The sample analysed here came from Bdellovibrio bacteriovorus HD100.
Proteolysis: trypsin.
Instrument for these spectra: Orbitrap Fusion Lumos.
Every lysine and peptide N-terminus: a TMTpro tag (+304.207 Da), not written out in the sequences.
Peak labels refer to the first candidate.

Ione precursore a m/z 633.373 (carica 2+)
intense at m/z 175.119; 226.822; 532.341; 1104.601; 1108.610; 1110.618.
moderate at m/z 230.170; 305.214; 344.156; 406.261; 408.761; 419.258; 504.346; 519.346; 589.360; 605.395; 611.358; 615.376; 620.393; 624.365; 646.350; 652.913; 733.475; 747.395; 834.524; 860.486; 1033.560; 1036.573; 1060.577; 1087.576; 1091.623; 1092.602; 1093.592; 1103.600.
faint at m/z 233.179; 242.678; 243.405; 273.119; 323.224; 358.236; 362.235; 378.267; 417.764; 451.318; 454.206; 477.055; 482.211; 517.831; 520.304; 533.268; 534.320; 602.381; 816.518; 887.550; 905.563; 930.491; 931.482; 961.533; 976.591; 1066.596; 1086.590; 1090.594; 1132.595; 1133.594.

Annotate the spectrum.
175.119 y1, 273.119 y2-NH3, 305.214 tag ion, 344.156 y3-NH3, 378.267 a1, 406.261 b1, 519.346 b2, 533.268 y5, 602.381 b3-H2O, 620.393 b3, 624.365 p-H2O 2+, 646.350 y6, 733.475 b4, 747.395 y7, 816.518 b5-H2O, 834.524 b5, 860.486 y8, 887.550 b6-H2O, 905.563 b6, 976.591 b7, 1091.623 b8

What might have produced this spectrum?
TLTLTAADR [0.99]

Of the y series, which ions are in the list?
y1, y5, y6, y7 and y8.

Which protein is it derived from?
Uncharacterized protein (Bd3026, Q6MIW9), residues 533 to 541.

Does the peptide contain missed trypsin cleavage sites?
No site was missed.